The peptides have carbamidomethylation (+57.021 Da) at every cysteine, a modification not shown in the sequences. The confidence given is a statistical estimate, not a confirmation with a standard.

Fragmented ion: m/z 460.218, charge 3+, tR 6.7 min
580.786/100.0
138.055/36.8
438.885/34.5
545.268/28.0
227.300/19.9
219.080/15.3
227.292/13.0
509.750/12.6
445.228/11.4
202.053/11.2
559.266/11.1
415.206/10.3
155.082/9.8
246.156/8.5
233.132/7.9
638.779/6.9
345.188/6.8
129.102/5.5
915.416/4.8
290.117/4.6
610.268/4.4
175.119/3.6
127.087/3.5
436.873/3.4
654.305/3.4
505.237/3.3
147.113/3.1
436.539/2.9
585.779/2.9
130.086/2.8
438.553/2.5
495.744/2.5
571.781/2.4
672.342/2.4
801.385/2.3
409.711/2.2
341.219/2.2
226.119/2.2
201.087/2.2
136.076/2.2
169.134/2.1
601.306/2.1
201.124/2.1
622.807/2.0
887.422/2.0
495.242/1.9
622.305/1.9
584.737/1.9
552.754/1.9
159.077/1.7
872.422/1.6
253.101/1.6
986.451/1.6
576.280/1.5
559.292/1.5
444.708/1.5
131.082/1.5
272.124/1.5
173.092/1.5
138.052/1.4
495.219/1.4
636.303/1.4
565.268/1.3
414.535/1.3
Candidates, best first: {"AM[Oxidation]AAEAEASREAR": "99%"}
Formula: C53H91N19O22S
Backbone bonds with an ion: 9 of 12
Taxon: Homo sapiens
Observed mass: 1377.632 Da
Peak identities: 131.082: int(AS-CO), 155.082: b2-CH4SO, 159.077: int(AS), 173.092: int(AE-CO), 175.119: y1, 201.087: int(AE), 219.080: b2, 226.119: b3-CH4SO, 246.156: y2, 272.124: int(AAE), 290.117: b3, 345.188: y6^2, 409.711: y7^2, 436.539: y12^3, 436.873: y12^3 iso1, 438.885: parent-CH4SO^3, 445.228: y8^2, 509.750: y9^2, 545.268: y10^2, 571.781: y11-H2O^2, 580.786: y11^2, 601.306: y5-NH3, 622.305: y12-CH4SO^2, 622.807: y12-CH4SO^2 iso1, 654.305: y12^2, 672.342: y6-NH3, 801.385: y7-NH3, 872.422: y8-NH3

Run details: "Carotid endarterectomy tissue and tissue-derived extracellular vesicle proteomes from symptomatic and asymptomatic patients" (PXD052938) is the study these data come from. Organism(s): Homo sapiens. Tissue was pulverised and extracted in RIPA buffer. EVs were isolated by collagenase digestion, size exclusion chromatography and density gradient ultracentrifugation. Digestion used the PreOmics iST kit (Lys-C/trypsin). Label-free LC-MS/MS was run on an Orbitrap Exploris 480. Proteolysis was carried out with trypsin. Precursors were fragmented using HCD; instrument: Orbitrap Exploris 480.